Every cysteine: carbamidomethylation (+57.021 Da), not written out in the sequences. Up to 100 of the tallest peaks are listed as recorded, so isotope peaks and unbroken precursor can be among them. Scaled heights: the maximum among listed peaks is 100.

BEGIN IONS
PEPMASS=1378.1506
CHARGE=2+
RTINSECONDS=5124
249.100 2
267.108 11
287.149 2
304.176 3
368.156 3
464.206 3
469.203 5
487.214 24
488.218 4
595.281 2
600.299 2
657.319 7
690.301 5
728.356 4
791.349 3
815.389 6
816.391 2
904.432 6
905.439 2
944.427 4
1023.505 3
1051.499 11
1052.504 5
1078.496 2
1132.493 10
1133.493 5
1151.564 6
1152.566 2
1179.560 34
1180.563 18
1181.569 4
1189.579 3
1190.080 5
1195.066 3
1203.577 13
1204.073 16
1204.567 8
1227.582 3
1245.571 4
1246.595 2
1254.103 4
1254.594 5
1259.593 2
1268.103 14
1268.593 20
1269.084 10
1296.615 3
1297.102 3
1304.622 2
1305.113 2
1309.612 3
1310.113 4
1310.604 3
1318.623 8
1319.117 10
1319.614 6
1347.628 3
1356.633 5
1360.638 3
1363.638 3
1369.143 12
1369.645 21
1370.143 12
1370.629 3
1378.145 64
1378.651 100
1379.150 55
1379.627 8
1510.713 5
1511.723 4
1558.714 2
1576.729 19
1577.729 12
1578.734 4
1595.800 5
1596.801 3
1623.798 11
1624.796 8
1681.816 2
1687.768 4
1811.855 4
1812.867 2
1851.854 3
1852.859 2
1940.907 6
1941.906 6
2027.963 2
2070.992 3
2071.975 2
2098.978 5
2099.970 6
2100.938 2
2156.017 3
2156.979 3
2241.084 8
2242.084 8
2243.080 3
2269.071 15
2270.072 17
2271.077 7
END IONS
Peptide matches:
- FRCPETLFQPSFIGMESAGIHETT, 0.99
Theoretical neutral mass: 2754.2782 Da
Mass error: +3.1 ppm
Intensity explained: 89%
Bonds covered: 20 of 23
Observed mass: 2754.287 Da
Order not shown by the fragments: P4-E5, P10-S11, G14-M15
Peak annotations: internal HE-H2O (249.100), internal HE (267.108), b2-NH3 (287.149), b2 (304.176), internal HET (368.156), b3 (464.206), y4-H2O (469.203), y4 (487.214), y4 iso1 (488.218), y5 (600.299), y6 (657.319), b5 (690.301), y7 (728.356), b6 (791.349), y8 (815.389), y8 iso1 (816.391), b7 (904.432), b7 iso1 (905.439), y9 (944.427), a8 (1023.505), b8 (1051.499), b8 iso1 (1052.504), b19++ (1078.496), y11 (1132.493), y11 iso1 (1133.493), a9 (1151.564), a9 iso1 (1152.566), b9 (1179.560), b9 iso1 (1180.563), b9 iso2 (1181.569), b21-NH3++ (1195.066), b21++ (1203.577), b21++ iso1 (1204.073), b21++ iso2 (1204.567), y12-H2O (1227.582), y12 (1245.571), b10-NH3 (1259.593), b22++ (1268.103), y23++ (1304.622), y23++ iso1 (1305.113), b23-H2O++ (1309.612), b23-H2O++ iso1 (1310.113), b23-H2O++ iso2 (1310.604), b23++ (1318.623), b23++ iso1 (1319.117), b23++ iso2 (1319.614), b11 (1363.638), prec-H2O++ (1369.143), prec-H2O++ iso1 (1369.645), prec-H2O++ iso2 (1370.143), prec++ (1378.145), prec++ iso1 (1378.651), prec++ iso2 (1379.150), b12 (1510.713), b12 iso1 (1511.723), y15-H2O (1558.714), y15 (1576.729), y15 iso1 (1577.729), y15 iso2 (1578.734), a13 (1595.800), a13 iso1 (1596.801), b13 (1623.798), b13 iso1 (1624.796), y16-NH3 (1687.768), b15 (1811.855), b15 iso1 (1812.867), y17 (1851.854), y17 iso1 (1852.859), b16 (1940.907), b16 iso1 (1941.906), b18 (2098.978), b18 iso1 (2099.970), b19 (2156.017), a20 (2241.084), a20 iso1 (2242.084), a20 iso2 (2243.080), b20 (2269.071), b20 iso1 (2270.072), b20 iso2 (2271.077)

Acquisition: The sample comes from Homo sapiens. Conditions of this sample: material: lung tissue; clinical group: adjacent non-malignant lung tissue; method: nanoLC-MS/MS, Q Exactive Plus, data-dependent, label-free. The fragmentation method was HCD.